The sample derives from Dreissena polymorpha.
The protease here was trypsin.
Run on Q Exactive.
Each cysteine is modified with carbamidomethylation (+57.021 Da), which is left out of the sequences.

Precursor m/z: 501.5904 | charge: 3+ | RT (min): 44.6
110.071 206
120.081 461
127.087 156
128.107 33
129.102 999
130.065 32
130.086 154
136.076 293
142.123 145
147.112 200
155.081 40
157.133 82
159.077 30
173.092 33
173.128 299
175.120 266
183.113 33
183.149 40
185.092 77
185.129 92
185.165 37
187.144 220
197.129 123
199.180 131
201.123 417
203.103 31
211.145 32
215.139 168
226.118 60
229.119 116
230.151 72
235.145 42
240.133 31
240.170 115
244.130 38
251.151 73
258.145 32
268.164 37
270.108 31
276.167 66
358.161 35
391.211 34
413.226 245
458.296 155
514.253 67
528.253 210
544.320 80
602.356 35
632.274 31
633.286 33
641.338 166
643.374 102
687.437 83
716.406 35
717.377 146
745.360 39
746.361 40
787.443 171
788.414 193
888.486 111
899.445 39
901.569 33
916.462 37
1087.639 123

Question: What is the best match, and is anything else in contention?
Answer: TKDLEQFLDHTR [99%]

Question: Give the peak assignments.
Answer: {"y1": 175.120, "y2": 276.167, "y3": 413.226, "y4": 528.253, "y5": 641.338, "y6": 788.414, "y7": 916.462, "b2": 230.151, "b3^2+": 173.092, "y7-17": 899.445, "y8-18^2+": 514.253, "internal-DLE": 358.161, "H immonium": 110.071, "F immonium": 120.081}

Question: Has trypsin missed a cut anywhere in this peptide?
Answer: n = 1; after K2.

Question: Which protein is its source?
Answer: Uncharacterized protein (DPMN_118002, A0A9D4JL97), residues 394 to 405.

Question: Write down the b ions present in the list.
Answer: b2 and b3.

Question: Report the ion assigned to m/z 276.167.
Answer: For m/z 276.167, the assignment is y2: the last 2 residues (TR), charge 1+.